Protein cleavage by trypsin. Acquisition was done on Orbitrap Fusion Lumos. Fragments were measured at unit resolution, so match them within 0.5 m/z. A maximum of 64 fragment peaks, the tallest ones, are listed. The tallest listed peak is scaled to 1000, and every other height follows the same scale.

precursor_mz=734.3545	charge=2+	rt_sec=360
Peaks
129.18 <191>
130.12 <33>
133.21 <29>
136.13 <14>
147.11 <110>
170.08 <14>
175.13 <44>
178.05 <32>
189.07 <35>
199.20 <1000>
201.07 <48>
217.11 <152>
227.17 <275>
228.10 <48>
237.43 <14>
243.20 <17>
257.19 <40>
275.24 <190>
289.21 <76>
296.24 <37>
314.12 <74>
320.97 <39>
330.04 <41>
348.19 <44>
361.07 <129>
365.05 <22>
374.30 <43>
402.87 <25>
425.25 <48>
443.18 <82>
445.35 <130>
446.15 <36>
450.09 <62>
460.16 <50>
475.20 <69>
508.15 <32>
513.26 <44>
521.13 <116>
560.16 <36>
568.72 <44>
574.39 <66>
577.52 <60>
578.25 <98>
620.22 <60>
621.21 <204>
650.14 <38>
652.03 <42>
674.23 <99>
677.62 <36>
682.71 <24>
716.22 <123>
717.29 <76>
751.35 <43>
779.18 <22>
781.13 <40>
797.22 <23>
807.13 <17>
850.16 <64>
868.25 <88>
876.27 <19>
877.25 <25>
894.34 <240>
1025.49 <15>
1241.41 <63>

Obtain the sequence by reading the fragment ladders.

A precursor at m/z 734.3545 with charge 2+ means a neutral mass of 1466.694 Da.

From the C-terminus, the y series, with water plus one proton (19.018) as its origin:
y1 147.11: +128.09 = K/Q
y2 275.24: +128.13 = K/Q
y3 374.30: +99.06 = V
y4 445.35: +71.05 = A
y5 574.39: +129.04 = E
y ion 1025.49: +451.10 = a stretch that the mass alone does not identify
Spacing between the final y ion and MH+: 442.21 = a stretch that the mass alone does not identify

For the b series, read from the N-terminus and start from a proton (1.007):
b2 227.17: +226.16 = maybe E + P, or L/I + L/I; order not shown
b3 314.12: +86.95 = S
b4 443.18: +129.06 = E

What the steps support is [226.16 Da]SE[451.10 Da]EAV(K/Q)(K/Q); they leave the rest open.

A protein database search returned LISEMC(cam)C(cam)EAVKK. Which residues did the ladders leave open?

LI weighs 226.168, for the gap of 226.16.
MC(cam)C(cam) weighs 451.102, for the gap of 451.10.
Its calculated mass is 1466.693 Da, and the precursor gives 1466.694.

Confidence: 0.99
Fragment assignments: a2 (199.20); b2 (227.17); b7 or y7 (894.34); y10²⁺ (621.21); y1-H2O (129.18); y2 (275.24); y4 (445.35); b6-H2O (716.22); y1 (147.11); y9²⁺ (578.25); b4 (443.18); b3 (314.12); y5 (574.39); b4-H2O (425.25); y8²⁺ (513.26); y3 (374.30); y2-H2O (257.19); b3-H2O (296.24); y4 isotope (446.15); y8 (1025.49)